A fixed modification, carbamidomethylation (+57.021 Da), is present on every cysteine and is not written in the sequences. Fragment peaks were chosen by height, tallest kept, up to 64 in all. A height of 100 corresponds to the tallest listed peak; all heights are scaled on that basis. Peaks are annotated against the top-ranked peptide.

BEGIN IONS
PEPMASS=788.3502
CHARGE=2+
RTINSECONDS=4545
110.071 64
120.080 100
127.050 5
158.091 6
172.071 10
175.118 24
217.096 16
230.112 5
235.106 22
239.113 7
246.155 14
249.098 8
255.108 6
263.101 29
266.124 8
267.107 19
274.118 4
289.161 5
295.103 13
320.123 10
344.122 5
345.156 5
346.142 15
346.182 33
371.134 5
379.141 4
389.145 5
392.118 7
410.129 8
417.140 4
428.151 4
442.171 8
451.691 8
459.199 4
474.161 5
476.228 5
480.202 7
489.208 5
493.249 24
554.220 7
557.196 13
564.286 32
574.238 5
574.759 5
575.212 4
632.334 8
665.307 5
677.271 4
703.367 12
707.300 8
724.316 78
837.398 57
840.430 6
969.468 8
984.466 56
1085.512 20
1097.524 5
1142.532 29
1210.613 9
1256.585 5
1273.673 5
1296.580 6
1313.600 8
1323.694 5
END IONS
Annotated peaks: 120.08 (imm(F)), 158.09 (y1-17), 172.07 (internal GN), 175.12 (y1), 235.11 (a2), 263.10 (b2), 289.16 (y2), 320.12 (b3), 345.16 (internal LCA), 346.18 (y3), 379.14 (internal CAF), 417.14 (b4-17), 474.16 (b5-17), 476.23 (y4-17), 493.25 (y4), 564.29 (y5), 575.21 (b6-17), 724.32 (y6), 837.40 (y7), 984.47 (y8), 1085.51 (y9), 1142.53 (y10), 1256.59 (y11), 1296.58 (y12-17), 1313.60 (y12)
What it could be: {"FDGNGTFLCAFGNR": "secure, 99%"}
Mods: only the fixed ones; Molecular formula: C69H98N20O21S; Explained intensity: 62%; Cleavages seen: 12 of 13; Protein match: Putative NHL repeat protein (NITMOv2_1342, A0A0K2G9Z7); Taxon: Nitrospira moscoviensis; Neutral mass: 1574.686 Da; Residues whose order the peaks leave open: F1-D2
Likely also present: HESAEHAGTGLGLSIVHQIIQEHAGTVEAR (4+), giving 246.16 (y2), 267.11 (b2), 554.22 (b5), 632.33 (y6), 703.37 (y7), 840.43 (y8), 969.47 (y9), 1097.52 (y10), 1210.61 (y11), 1323.69 (y12)

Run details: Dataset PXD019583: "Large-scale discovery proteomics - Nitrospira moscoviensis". In terms of species, the sample is from Nitrospira moscoviensis. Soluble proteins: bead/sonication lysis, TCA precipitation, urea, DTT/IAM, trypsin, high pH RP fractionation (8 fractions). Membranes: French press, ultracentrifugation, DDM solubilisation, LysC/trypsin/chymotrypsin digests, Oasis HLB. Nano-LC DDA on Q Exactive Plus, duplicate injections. Digestion of the proteins employed trypsin.